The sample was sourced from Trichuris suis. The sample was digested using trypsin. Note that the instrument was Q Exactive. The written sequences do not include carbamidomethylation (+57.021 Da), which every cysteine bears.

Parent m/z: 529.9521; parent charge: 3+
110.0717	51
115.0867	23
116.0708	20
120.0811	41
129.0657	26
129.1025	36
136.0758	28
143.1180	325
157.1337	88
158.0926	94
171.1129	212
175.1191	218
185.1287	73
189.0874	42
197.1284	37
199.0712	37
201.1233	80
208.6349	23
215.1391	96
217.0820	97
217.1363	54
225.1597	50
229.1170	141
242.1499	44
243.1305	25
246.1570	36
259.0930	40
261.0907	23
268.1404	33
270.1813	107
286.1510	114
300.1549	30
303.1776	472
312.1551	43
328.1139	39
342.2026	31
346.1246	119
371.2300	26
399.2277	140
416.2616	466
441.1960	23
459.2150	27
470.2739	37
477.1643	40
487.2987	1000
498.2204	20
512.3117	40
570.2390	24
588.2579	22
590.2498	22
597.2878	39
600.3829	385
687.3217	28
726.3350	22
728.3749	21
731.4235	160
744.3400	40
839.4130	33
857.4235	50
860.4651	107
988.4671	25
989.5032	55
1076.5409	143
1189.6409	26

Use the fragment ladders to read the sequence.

Given a precursor m/z of 529.9521 and a charge of 3+, the neutral mass equals 1586.834 Da.

y fragments, read from the C-terminus, starting with one water and one proton (19.018):
y1 175.1191: +156.1013 = R
y2 246.1570: +71.0379 = A
y3 303.1776: +57.0206 = G
y4 416.2616: +113.0840 = L/I
y5 487.2987: +71.0371 = A
y6 600.3829: +113.0842 = L/I
y7 731.4235: +131.0406 = M
y8 860.4651: +129.0416 = E
y9 989.5032: +129.0381 = E
y10 1076.5409: +87.0377 = S
MH+ exceeds the last y ion by 511.30, corresponding to a gap, left open

b series (read from the N-terminus; start 1.007, a proton):
b2 171.1129: +170.1056 = possibly A + V, or G + L/I
b3 270.1813: +99.0684 = V
b4 399.2277: +129.0464 = E
b5 512.3117: +113.0840 = L/I
b(n) 857.4235: +345.1118 = a gap, left open
b(n) 988.4671: +131.0436 = M

These steps get as far as [gap 170.1056]VELSEEMLALGAR, leaving the gaps open. L = Leu or Ile.

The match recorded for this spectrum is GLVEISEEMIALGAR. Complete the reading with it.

GL accounts for the 170.1056 gap (calc. 170.106).
Calculated mass 1586.834 Da; observed 1586.834 Da.

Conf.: confident
What each peak is:
ion	m/z
internal-GA	129.0657
a2	143.1180
internal-IA-CO	157.1337
y1-NH3	158.0926
b2	171.1129
y1	175.1191
internal-IA	185.1287
internal-SE-CO	189.0874
internal-SE-H2O	199.0712
internal-IS	201.1233
y4^2+	208.6349
internal-SE	217.0820
internal-VE	229.1170
internal-ALG	242.1499
y2	246.1570
internal-EE	259.0930
internal-EM	261.0907
b3	270.1813
y3-NH3	286.1510
y3	303.1776
internal-SEE-H2O	328.1139
internal-LVE	342.2026
internal-SEE	346.1246
a4	371.2300
b4	399.2277
y4	416.2616
y5-NH3	470.2739
internal-SEEM	477.1643
y5	487.2987
b5	512.3117
y6	600.3829
y7	731.4235
b8-H2O	839.4130
b8	857.4235
y8	860.4651
b9	988.4671
y9	989.5032
y10	1076.5409